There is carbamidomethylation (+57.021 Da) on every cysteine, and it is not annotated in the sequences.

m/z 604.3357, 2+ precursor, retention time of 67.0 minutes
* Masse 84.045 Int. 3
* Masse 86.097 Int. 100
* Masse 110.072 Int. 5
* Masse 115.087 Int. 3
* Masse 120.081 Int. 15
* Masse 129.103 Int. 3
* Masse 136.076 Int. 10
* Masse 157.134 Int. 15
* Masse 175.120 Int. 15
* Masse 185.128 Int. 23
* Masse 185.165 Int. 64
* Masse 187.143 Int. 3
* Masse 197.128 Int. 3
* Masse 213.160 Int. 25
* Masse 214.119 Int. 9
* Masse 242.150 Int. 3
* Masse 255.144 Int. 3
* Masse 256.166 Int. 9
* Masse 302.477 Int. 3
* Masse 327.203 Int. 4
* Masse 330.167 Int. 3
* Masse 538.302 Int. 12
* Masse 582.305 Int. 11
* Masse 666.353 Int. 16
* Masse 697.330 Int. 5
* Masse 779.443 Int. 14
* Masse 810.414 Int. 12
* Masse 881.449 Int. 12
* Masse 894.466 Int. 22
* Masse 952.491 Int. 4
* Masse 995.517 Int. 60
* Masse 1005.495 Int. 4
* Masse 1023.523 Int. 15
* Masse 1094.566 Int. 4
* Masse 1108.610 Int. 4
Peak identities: 175.120 y1, 538.302 y4, 666.353 y5, 779.443 y6, 894.466 y7, 995.517 y8, 1108.610 y9, 213.160 b2, 185.165 a2, 242.150 LQ internal, 330.167 LTD internal, 84.045 immonium Q-NH3, 86.097 immonium L/I, 136.076 immonium Y
Proposed peptide: VLTDLQSLYR (confidence 99%)
Modified residues: none
Molecular formula: C54H90N14O17
Mass error: -3.3 ppm
Intensity explained: 68%
Backbone bonds with an ion: 7 of 9
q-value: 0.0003
Order taken from the database: S7-Y9

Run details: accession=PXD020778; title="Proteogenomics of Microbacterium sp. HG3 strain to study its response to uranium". The sample analysed here came from Microbacterium sp. Sample conditions: strain: HG3. Cleavage enzyme: trypsin. MS instrument: Q Exactive HF.